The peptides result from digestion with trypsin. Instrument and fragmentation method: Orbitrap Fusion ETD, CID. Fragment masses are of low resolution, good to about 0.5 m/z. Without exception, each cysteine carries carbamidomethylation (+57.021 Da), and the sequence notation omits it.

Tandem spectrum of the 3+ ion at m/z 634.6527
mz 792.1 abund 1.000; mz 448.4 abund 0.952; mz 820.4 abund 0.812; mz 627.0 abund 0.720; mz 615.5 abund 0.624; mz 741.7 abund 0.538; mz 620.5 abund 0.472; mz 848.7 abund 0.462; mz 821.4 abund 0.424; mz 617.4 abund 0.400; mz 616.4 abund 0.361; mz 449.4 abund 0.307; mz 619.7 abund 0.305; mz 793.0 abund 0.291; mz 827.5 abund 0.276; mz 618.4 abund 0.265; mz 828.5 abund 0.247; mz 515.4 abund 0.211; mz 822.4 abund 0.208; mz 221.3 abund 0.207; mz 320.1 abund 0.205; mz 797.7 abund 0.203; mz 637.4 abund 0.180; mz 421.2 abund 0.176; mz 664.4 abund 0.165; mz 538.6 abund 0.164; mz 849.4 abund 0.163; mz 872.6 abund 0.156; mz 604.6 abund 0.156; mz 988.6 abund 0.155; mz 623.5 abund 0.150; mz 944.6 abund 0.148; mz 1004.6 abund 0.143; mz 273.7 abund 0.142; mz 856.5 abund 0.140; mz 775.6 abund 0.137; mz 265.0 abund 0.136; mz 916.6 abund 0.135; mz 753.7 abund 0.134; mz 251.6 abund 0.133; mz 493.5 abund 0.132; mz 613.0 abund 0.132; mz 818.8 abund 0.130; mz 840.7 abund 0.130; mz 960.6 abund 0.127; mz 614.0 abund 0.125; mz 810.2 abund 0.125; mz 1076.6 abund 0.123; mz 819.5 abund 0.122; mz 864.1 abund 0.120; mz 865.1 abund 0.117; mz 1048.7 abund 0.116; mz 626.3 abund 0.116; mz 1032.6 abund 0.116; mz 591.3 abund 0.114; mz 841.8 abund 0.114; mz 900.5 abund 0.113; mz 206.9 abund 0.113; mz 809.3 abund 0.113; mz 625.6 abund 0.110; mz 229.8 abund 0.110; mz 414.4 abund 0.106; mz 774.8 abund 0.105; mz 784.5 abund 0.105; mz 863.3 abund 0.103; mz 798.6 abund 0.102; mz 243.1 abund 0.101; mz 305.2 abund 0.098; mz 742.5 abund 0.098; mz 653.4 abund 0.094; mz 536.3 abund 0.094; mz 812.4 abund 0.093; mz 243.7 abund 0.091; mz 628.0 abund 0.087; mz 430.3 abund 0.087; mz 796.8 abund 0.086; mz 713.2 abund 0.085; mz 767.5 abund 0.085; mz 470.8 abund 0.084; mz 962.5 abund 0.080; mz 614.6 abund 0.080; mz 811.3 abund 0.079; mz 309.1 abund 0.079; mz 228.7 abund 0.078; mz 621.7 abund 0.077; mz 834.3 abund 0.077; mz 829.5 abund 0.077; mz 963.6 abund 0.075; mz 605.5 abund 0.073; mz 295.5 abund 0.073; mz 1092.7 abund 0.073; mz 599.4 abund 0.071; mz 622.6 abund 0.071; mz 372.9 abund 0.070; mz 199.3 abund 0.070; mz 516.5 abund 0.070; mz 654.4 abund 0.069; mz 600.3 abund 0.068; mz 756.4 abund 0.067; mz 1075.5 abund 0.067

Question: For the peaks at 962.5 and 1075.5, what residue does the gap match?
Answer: A gap of 113.0 fits leucine or isoleucine (L/I), residue mass 113.1.

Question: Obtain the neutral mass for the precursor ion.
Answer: 1900.936 Da, which is the difference m/z − 1.00728 multiplied by 3.

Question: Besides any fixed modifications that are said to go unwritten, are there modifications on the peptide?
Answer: Yes. What should be reported: carbamylation on the N-terminus.

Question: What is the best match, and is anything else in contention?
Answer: [Carbamyl]-YITGDQLGALYQDFVR, 0.85

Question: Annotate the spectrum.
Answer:
y4: 536.3
y5: 664.4
y6: 827.5
y7++: 470.8
y10++: 591.3
y14++: 792.1
y15++: 848.7
b2: 320.1
b7: 834.3
b9: 962.5
b10: 1075.5
b10++: 538.6
b11++: 619.7
y3 or b3: 421.2
y13++ or b13++: 741.7